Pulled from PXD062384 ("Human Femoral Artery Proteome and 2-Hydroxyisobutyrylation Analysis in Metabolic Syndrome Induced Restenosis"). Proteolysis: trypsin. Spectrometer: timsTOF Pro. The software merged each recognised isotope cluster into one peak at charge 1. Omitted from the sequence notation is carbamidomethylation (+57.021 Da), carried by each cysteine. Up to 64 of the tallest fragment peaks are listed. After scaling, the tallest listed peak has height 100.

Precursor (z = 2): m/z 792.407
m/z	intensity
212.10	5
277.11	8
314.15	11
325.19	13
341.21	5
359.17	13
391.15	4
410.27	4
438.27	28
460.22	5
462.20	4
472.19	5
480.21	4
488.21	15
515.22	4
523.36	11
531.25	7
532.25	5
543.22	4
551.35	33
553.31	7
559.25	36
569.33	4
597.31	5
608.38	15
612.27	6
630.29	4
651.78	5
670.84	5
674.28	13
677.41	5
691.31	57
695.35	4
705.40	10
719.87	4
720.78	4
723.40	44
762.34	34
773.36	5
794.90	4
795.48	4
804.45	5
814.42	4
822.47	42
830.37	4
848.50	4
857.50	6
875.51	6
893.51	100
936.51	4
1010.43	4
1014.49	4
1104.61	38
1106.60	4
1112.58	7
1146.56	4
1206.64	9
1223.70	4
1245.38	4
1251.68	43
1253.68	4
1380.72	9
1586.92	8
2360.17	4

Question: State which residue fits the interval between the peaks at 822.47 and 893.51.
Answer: Peak-to-peak difference 71.04; matches alanine (A), residue mass 71.04.

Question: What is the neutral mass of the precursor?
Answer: It comes to 1582.799 Da, via (m/z − 1.00728) × 2.

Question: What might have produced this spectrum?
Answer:
- PGGLLLGDVAPNFEAN, probability 99%

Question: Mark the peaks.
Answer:
* 893.51 = b10
* 691.31 = y6
* 723.40 = b8
* 1251.68 = b13
* 822.47 = b9
* 1104.61 = b12
* 559.25 = internal-PNFEA
* 762.34 = y7
* 551.35 = b6
* 438.27 = b5
* 608.38 = b7
* 488.21 = internal-PNFE
* 359.17 = internal-PNF
* 674.28 = y6-NH3
* 325.19 = b4
* 523.36 = a6
* 705.40 = b8-H2O
* 1380.72 = b14
* 875.51 = b10-H2O
* 212.10 = b3
* 804.45 = b9-H2O
* 480.21 = y4
* 462.20 = y4-H2O
* 1146.56 = y11